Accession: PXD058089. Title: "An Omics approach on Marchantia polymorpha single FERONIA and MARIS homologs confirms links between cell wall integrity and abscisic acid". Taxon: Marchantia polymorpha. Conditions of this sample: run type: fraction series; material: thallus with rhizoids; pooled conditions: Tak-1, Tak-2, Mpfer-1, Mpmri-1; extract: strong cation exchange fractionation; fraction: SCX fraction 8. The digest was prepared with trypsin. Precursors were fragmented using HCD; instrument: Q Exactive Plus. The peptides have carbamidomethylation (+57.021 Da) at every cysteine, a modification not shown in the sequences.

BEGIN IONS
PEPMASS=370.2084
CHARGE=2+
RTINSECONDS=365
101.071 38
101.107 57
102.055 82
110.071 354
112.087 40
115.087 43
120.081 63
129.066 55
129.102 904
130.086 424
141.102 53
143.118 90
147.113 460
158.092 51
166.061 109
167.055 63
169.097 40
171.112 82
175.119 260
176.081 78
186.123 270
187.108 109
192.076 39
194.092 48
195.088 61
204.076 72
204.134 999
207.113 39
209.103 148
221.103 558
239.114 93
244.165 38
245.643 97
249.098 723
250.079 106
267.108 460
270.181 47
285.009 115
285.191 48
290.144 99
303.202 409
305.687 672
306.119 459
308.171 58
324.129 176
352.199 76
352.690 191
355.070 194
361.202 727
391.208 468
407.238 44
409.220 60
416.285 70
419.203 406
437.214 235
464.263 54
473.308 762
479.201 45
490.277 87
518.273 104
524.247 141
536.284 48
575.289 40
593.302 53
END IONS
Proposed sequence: EHGLVGK - 0.99
Theoretical neutral mass: 738.4024 Da
Matched intensity: 73%
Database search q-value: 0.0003
Protein's organism: Marchantia polymorpha
Precursor neutral mass: 738.402 Da
Order not shown by the fragments: none
Matched peaks: 147.11 [y1], 204.13 [y2], 303.20 [y3], 416.29 [y4], 473.31 [y5], 305.69 [y6²⁺], 267.11 [b2], 324.13 [b3], 437.21 [b4], 536.28 [b5], 593.30 [b6], 129.10 [y1-H2O], 130.09 [y1-NH3], 186.12 [y2-H2O], 187.11 [y2-NH3], 285.19 [y3-H2O], 249.10 [b2-H2O], 306.12 [b3-H2O], 419.20 [b4-H2O], 518.27 [b5-H2O], 575.29 [b6-H2O], 102.06 [a1], 239.11 [a2], 409.22 [a4], 361.20 [prec-H2O²⁺], 143.12 [int GL-CO], 171.11 [int GL], 195.09 [int HG], 270.18 [int GLV], 308.17 [int HGL], 407.24 [int HGLV], 101.11 [imm K], 110.07 [imm H]